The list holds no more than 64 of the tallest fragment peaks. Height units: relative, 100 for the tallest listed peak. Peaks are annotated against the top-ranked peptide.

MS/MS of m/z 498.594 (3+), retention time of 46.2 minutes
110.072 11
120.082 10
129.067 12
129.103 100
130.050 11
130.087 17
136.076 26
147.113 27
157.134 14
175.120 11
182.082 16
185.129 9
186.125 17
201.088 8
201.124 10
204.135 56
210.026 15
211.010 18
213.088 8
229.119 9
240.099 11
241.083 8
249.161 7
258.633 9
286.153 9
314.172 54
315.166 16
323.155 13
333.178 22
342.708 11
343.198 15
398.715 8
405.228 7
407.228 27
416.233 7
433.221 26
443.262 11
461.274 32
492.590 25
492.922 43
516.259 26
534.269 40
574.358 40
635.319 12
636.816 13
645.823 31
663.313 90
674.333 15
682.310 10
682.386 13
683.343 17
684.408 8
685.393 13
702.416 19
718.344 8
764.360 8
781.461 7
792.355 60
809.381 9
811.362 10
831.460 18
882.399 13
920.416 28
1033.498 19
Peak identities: y1 +K at 147.113; y2 +G at 204.135; y3 +E at 333.178; y4 +K at 461.274; y5 +L at 574.358; y6 +Q at 702.416; y7 +E at 831.460; y7 2+ at 416.233; b2 +RE at 286.153; b3 +F at 433.221; b4 +T at 534.269; b5 +E at 663.313; b6 +E at 792.355; b7 +Q at 920.416; b8 +L at 1033.498; b10 2+ +KE at 645.823; b11 2+ +G at 674.333; y1-H2O at 129.103; y1-NH3 at 130.087; y2-H2O at 186.125; y3-H2O at 315.166; y4-H2O at 443.262; y6-H2O at 684.408; y6-NH3 at 685.393; y6-H2O 2+ at 342.708; y6-NH3 2+ at 343.198; y7-H2O 2+ at 407.228; b4-H2O at 516.259; b4-H2O 2+ at 258.633; b5-H2O 2+ at 323.155; b10-H2O 2+ at 636.816; a3 at 405.228; a5 at 635.319; a6 at 764.360; prec-H2O 3+ at 492.590; prec-NH3 3+ at 492.922; Imm-F at 120.082
Best candidate: REFTEEQLKEGK, probability 0.99
Modifications: none; Chemical formula: C64H104N18O23; Order not fixed by the main ion series: R1-E2

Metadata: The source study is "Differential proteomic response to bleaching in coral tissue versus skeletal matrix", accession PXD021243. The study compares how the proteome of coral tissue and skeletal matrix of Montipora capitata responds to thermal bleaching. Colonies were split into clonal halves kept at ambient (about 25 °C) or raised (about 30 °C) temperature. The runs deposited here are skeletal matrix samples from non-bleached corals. The sample: organism: Montipora capitata; material: skeletal matrix; treatment: non-bleached. Proteins were proteolysed with trypsin. Mass spectrometer Q Exactive, fragmentation HCD.